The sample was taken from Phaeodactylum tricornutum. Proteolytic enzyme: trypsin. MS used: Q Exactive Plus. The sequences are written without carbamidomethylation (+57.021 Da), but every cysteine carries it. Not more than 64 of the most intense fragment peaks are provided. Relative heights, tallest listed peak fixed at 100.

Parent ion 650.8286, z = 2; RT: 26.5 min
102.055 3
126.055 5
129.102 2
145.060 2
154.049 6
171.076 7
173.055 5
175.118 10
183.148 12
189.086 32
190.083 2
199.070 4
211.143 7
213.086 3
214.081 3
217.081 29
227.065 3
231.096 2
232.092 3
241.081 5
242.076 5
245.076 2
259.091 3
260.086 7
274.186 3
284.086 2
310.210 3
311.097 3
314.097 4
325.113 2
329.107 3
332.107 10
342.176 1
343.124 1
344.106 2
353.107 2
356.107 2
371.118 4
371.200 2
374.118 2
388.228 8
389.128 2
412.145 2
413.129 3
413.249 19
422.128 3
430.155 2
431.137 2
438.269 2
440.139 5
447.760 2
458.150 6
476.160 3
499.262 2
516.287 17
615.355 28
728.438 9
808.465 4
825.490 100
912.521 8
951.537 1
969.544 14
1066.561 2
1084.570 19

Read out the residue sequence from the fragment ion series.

A neutral mass of 1299.643 Da follows from the precursor at m/z 650.8286 with charge 2+.

y ladder, read from the C-terminal end, beginning with water plus a proton (19.018):
y1 175.118: +156.100 = R
y2 274.186: +99.068 = V
y3 388.228: +114.042 = N
y4 516.287: +128.059 = Q
y5 615.355: +99.068 = V
y6 728.438: +113.083 = L/I
y7 825.490: +97.052 = P
y8 912.521: +87.031 = S
y9 969.544: +57.023 = G
y10 1084.570: +115.026 = D
From the final y ion to the full peptide (MH+): 216.08 = a gap, perhaps D + T, or E + S

b series (read from the N-terminus; start 1.007, a proton):
b2 217.081: +216.074 = a gap, perhaps D + T, or E + S
b3 332.107: +115.026 = D
b4 389.128: +57.021 = G
b5 476.160: +87.032 = S

Combined: (216.074 Da)DGSPLVQNVR. These steps give only the mass of each gap. Mass does not tell L from I, so L stands for either.

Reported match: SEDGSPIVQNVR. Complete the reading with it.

216.074 Da is SE, whose residues add up to 216.075.
Whole peptide: calculated 1299.642 Da, measured 1299.643.

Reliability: 99%
Peak labels:
* 102.055 = imm E
* 145.060 = GS internal
* 173.055 = DG internal
* 175.118 = y1
* 183.148 = PI-CO internal
* 189.086 = a2
* 199.070 = b2-H2O
* 211.143 = PI internal
* 217.081 = b2
* 227.065 = ED-H2O internal
* 242.076 = DGS-H2O internal
* 245.076 = ED internal
* 260.086 = DGS internal
* 274.186 = y2
* 310.210 = PIV internal
* 314.097 = b3-H2O
* 332.107 = b3
* 342.176 = VQN internal
* 371.118 = b4-H2O
* 371.200 = y3-NH3
* 388.228 = y3
* 389.128 = b4
* 413.249 = y7++
* 438.269 = PIVQ internal
* 447.760 = y8-H2O++
* 458.150 = b5-H2O
* 476.160 = b5
* 499.262 = y4-NH3
* 516.287 = y4
* 615.355 = y5
* 728.438 = y6
* 808.465 = y7-NH3
* 825.490 = y7
* 912.521 = y8
* 951.537 = y9-H2O
* 969.544 = y9
* 1066.561 = y10-H2O
* 1084.570 = y10